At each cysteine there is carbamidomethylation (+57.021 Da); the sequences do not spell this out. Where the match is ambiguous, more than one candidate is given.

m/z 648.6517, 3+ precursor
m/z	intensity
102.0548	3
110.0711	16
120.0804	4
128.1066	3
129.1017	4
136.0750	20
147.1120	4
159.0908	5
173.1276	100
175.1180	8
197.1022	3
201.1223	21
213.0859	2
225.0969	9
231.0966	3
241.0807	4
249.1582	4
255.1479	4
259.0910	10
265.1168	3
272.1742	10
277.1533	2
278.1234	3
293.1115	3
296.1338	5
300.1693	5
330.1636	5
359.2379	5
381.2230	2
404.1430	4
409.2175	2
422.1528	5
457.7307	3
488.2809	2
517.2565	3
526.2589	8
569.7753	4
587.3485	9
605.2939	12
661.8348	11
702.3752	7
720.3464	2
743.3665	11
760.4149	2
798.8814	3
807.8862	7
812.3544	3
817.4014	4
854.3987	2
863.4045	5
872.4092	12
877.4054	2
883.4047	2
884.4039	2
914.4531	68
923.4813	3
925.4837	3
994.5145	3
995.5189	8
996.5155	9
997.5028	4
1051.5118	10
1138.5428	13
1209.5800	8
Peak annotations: E immonium 102.05; H immonium 110.07; Y immonium 136.08; a(2) 173.13; y(1) 175.12; internal SH-CO 197.10; b(2) 201.12; internal PD 213.09; internal SH 225.10; internal EE-CO 231.10; internal EE-H2O 241.08; internal YL-CO 249.16; internal EE 259.09; internal EY-CO 265.12; internal YL 277.15; internal ASH-H2O 278.12; internal EY 293.11; internal ASH 296.13; b(3) 330.16; y(3) 359.24; internal EEY-H2O 404.14; internal LASH 409.22; internal EEY 422.15; y(8)²⁺ 457.73; y(4) 488.28; y(9)-H2O²⁺ 517.26; y(9)²⁺ 526.26; y(10)²⁺ 569.78; y(5) 587.35; y(11)²⁺ 605.29; y(12)²⁺ 661.83; y(6) 702.38; y(13)²⁺ 743.37; y(14)-H2O²⁺ 798.88; y(14)²⁺ 807.89; y(7) 817.40; y(15)-H2O²⁺ 863.40; y(15)²⁺ 872.41; y(8) 914.45; y(9) 1051.51; y(10) 1138.54; y(11) 1209.58
Proposed peptides: {"SLEEYLASHPDDVEALR": "99%"}
Explained intensity: 84% | Bond coverage: 14 of 16 | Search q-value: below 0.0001 | Neutral mass: 1942.933 Da | Order taken from the database: S1-L2, A15-L16

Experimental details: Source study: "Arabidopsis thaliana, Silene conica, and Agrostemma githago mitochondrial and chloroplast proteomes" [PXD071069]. The study asks how loss of mitochondrial tRNA and ribosomal protein genes has reshaped the mitochondrial translation machinery, by comparing proteomes of purified mitochondria, purified chloroplasts and total leaf tissue across flowering plants with different mitochondrial gene content. Two biological replicates were taken per species and sample type. This subset holds the Arabidopsis thaliana purified chloroplast replicates. Sample details: organism: Arabidopsis thaliana; strain: Col-0; material: purified chloroplasts from rosette leaves; time: about 9 weeks after sowing; medium: potting mix, short day (10 h light); extract: PreOmics iST lysis, S-trap tryptic digest. Proteins were cut into peptides with trypsin. Instrument: Q Exactive HF (fragmentation by HCD).